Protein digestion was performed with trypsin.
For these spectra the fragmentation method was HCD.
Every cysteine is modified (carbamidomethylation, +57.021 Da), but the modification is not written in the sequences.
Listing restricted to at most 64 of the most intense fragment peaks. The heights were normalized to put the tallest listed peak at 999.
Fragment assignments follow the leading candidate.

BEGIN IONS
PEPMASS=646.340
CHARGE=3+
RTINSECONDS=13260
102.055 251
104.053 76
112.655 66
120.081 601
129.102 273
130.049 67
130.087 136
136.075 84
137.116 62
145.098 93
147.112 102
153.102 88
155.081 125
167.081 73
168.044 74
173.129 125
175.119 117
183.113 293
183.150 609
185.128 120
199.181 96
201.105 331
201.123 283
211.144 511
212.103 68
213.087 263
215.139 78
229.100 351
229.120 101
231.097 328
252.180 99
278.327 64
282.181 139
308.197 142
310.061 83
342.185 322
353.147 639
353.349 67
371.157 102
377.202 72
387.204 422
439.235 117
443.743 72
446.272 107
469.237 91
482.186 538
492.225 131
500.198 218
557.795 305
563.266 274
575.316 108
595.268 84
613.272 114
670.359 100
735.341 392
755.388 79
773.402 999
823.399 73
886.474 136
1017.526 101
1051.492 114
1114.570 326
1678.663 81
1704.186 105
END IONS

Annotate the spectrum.
- y1+ +K, 147.112
- y3+ +TE, 377.202
- y4+ +D, 492.225
- y5+ +A, 563.266
- y7+ +PL, 773.402
- y7++, 387.204
- y8+ +L, 886.474
- y8++, 443.743
- y9+ +M, 1017.526
- y10+ +P, 1114.570
- y10++, 557.795
- b4+, 371.157
- b5+ +E, 500.198
- b6+ +I, 613.272
- b10+, 1051.492
- y1-H2O+, 129.102
- y1-NH3+, 130.087
- y7-H2O+, 755.388
- b4-H2O+, 353.147
- b5-H2O+, 482.186
- b6-H2O+, 595.268
- internal PLA, 282.181
- internal PLP, 308.197
- internal LPM, 342.185
- internal PLPM, 439.235
- immonium E, 102.055
- immonium M, 104.053

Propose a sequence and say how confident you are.
  [-17.0265]-QSATEIPLPMLPLADTEK: firm

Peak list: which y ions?
y1, y3, y4, y5, y7, y8, y9 and y10.

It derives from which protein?
Septin-1 (SEPTIN1, Q8WYJ6), residues 319 to 336.